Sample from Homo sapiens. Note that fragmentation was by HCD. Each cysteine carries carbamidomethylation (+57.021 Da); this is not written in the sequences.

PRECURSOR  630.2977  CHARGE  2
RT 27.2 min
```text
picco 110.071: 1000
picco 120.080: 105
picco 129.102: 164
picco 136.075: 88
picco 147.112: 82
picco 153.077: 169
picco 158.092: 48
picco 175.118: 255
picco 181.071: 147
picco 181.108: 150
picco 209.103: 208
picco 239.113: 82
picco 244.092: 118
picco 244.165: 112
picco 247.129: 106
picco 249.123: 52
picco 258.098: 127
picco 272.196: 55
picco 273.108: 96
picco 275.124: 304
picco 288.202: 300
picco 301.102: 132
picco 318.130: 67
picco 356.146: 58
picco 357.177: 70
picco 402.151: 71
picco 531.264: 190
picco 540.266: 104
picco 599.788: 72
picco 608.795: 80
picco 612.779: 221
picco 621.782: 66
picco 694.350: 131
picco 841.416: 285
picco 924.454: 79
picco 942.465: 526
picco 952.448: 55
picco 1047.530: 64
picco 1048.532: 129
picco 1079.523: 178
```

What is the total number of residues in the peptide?
Residues: 9.

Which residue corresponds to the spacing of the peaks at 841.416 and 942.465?
Peak-to-peak difference 101.049; matches threonine (T), residue mass 101.048.

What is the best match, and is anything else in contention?
(carb)-HHTFYNELR
Match confidence: 0.99

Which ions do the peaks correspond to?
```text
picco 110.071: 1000 [immonium H]
picco 120.080: 105 [immonium F]
picco 129.102: 164 [unassigned]
picco 136.075: 88 [immonium Y]
picco 147.112: 82 [unassigned]
picco 153.077: 169 [a(1)]
picco 158.092: 48 [y(1)-NH3]
picco 175.118: 255 [y(1)]
picco 181.071: 147 [b(1)]
picco 181.108: 150 [unassigned]
picco 209.103: 208 [unassigned]
picco 239.113: 82 [int HT]
picco 244.092: 118 [int NE]
picco 244.165: 112 [unassigned]
picco 247.129: 106 [unassigned]
picco 249.123: 52 [int TF]
picco 258.098: 127 [unassigned]
picco 272.196: 55 [unassigned]
picco 273.108: 96 [unassigned]
picco 275.124: 304 [unassigned]
picco 288.202: 300 [y(2)]
picco 301.102: 132 [unassigned]
picco 318.130: 67 [b(2)]
picco 356.146: 58 [unassigned]
picco 357.177: 70 [int NEL]
picco 402.151: 71 [unassigned]
picco 531.264: 190 [y(8)-H2O 2+]
picco 540.266: 104 [y(8) 2+]
picco 599.788: 72 [unassigned]
picco 608.795: 80 [unassigned]
picco 612.779: 221 [unassigned]
picco 621.782: 66 [p-NH3 2+]
picco 694.350: 131 [y(5)]
picco 841.416: 285 [y(6)]
picco 924.454: 79 [y(7)-H2O]
picco 942.465: 526 [y(7)]
picco 952.448: 55 [unassigned]
picco 1047.530: 64 [unassigned]
picco 1048.532: 129 [unassigned]
picco 1079.523: 178 [y(8)]
```